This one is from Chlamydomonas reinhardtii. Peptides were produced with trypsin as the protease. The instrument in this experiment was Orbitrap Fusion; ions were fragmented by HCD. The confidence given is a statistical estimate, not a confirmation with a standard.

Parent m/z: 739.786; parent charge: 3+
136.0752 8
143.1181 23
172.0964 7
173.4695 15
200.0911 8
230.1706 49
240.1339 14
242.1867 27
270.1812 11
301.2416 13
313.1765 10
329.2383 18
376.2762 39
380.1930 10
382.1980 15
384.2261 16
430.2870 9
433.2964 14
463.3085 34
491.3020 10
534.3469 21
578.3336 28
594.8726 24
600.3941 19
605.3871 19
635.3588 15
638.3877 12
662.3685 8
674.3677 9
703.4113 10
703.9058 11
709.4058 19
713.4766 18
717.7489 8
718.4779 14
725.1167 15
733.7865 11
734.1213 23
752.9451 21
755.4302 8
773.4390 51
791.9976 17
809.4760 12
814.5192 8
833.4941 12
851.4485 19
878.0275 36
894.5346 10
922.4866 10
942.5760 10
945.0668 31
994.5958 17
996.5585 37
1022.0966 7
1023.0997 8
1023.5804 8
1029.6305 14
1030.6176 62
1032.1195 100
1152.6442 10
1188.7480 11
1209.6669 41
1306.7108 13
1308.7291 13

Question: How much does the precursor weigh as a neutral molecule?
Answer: Applying (m/z − 1.00728) × 3 yields 2216.336 Da.

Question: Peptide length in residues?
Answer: 15 amino acid residues.

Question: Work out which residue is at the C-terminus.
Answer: Lysine, K.

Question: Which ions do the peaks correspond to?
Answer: y1 +K(+229.16) = 376.2762, y2 +S = 463.3085, y3 +D = 578.3336, y4 +G = 635.3588, y7 +PVK(+229.16) = 1188.7480, y7++ = 594.8726, y8++ +S = 638.3877, y10++ +TQ = 752.9451, y11++ +I = 809.4760, y13++ +GL = 894.5346, y14++ +T = 945.0668, b1 +(+229.16)-V = 329.2383, b2 +T = 430.2870, b4 +GL = 600.3941, b5 +I = 713.4766, b6 +T = 814.5192, b7 +Q = 942.5760, b8 +S = 1029.6305, b11++ +PVK(+229.16) = 791.9976, b13++ +GD = 878.0275, a1 = 301.2416, precursor-H2O+++ = 733.7865, precursor-NH3+++ = 734.1213, intact tag = 230.1706

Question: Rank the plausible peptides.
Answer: (+229.16)-VTGLITQSPVK(+229.16)GDSK(+229.16)
ID confidence: firm

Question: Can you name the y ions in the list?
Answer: y1, y2, y3, y4, y7, y8, y10, y11, y13 and y14.